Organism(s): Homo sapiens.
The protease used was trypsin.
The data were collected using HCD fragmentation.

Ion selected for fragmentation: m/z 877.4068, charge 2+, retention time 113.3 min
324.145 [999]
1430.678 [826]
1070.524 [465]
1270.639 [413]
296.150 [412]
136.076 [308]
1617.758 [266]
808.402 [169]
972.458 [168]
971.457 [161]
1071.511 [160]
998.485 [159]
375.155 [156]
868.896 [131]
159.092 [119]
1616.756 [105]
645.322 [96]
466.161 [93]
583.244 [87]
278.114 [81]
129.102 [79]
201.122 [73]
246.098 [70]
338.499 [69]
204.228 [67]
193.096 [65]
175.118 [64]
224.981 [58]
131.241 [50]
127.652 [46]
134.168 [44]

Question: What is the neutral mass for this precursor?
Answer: (m/z − 1.00728) × 2 = 1752.799 Da.

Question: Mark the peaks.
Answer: 175.12 (y1 +R) | 645.32 (y5) | 808.40 (y6 +Y) | 971.46 (y7 +Y) | 1070.52 (y8 +V) | 1270.64 (y10 +SI) | 1430.68 (y11 +C[+57.0215]) | 1616.76 (y12 +W) | 324.15 (b2 +HW) | 466.16 (b3-H2O) | 296.15 (a2) | 868.90 (precursor-NH3^2+) | 201.12 (SI internal) | 136.08 (imm. Y) | 159.09 (imm. W) | 972.46 (y7 iso1)

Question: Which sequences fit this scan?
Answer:
- HWC[+57.0215]SIVYYELNNR, 0.99

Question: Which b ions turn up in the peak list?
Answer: b2.

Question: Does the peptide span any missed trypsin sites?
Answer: No, none.

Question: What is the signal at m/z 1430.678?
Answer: m/z 1430.678 corresponds to y11, i.e. the last 11 residues (CSIVYYELNNR), charge 1+.

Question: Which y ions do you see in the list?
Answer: y1, y5, y6, y7, y8, y10, y11 and y12.